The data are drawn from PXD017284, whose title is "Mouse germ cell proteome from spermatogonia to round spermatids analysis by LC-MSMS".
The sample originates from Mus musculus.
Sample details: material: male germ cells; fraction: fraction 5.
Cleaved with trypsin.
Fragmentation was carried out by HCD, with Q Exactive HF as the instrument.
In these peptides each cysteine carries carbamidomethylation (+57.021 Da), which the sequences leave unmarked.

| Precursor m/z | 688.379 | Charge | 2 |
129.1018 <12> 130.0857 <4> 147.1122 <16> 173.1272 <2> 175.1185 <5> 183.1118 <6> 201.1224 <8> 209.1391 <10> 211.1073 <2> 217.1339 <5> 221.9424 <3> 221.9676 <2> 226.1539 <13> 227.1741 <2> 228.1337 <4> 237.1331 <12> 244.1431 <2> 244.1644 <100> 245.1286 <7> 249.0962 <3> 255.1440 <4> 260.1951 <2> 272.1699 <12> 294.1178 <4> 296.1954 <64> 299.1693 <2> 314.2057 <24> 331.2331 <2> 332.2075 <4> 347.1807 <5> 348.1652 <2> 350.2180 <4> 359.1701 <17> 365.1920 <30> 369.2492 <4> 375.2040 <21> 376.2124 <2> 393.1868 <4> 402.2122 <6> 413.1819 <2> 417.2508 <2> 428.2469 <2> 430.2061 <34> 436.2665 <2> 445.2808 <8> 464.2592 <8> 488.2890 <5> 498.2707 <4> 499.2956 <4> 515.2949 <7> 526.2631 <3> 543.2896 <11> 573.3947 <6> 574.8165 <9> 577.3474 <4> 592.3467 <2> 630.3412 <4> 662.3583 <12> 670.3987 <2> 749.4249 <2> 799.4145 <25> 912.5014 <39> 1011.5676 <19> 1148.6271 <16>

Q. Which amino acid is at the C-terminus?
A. The residue is arginine (R).

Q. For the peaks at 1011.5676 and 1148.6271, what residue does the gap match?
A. gap=137.0595; residue=histidine (H); residue mass=137.0589

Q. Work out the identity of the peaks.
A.
912.5014: y7+
365.1920: b3+
799.4145: y6+
1011.5676: y8+
1148.6271: y9+
662.3583: y5+
272.1699: y2+
574.8165: y9++
464.2592: b4+
175.1185: y1+
347.1807: b3-H2O+
228.1337: b2+
255.1440: y2-NH3+
350.2180: internal HVI
577.3474: b5+
499.2956: y4+
348.1652: b3-NH3+
211.1073: b2-NH3+
436.2665: a4+

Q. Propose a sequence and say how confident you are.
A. VQHVIHYQVPR
Confidence: 0.99

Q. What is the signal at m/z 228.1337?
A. Ion: b2+. m/z: 228.1337. Corresponds to the first 2 residues (VQ), charge 1+.